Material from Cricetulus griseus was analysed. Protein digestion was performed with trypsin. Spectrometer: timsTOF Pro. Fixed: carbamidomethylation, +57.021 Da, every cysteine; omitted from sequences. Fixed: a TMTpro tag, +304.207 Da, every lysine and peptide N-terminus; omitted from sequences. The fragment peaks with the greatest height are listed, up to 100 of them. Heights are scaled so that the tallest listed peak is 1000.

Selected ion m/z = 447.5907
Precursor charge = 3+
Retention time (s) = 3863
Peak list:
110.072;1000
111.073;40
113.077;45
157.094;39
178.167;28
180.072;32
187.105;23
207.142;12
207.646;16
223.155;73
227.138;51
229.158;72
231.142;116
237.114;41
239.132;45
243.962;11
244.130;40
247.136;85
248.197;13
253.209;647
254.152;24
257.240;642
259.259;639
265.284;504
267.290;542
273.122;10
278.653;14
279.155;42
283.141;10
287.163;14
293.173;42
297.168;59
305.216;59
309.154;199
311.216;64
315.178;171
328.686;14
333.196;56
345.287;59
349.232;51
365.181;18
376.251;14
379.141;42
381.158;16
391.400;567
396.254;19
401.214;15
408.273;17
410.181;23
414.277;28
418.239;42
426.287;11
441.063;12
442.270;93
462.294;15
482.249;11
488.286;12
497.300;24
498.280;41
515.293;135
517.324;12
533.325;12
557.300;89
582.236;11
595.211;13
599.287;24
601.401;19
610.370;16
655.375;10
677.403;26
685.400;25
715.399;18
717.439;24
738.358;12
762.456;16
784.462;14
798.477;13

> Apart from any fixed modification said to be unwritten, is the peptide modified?
Nope.

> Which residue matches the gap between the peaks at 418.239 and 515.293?
Subtraction gives 97.054, which matches the residue mass of proline (P) (97.053).

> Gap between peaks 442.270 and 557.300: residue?
A gap of 115.030 fits aspartate (D), residue mass 115.027.

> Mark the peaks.
418.239 [y4], 515.293 [y5 +P], 685.400 [y7 +GL], 784.462 [y8 +V], 442.270 [b1 +H], 557.300 [b2 +D], 279.155 [b2(2+)], 328.686 [b3(2+) +V], 401.214 [y4-NH3], 610.370 [y6-H2O], 414.277 [a1], 244.130 [internal-GVS], 110.072 [H immonium], 305.216 [intact tag]

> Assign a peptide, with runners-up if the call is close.
HDVGLPGVSR - 0.95

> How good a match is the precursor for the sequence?
The computed m/z is 447.5917; the error is therefore -2.2 ppm.

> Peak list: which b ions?
b1, b2 and b3.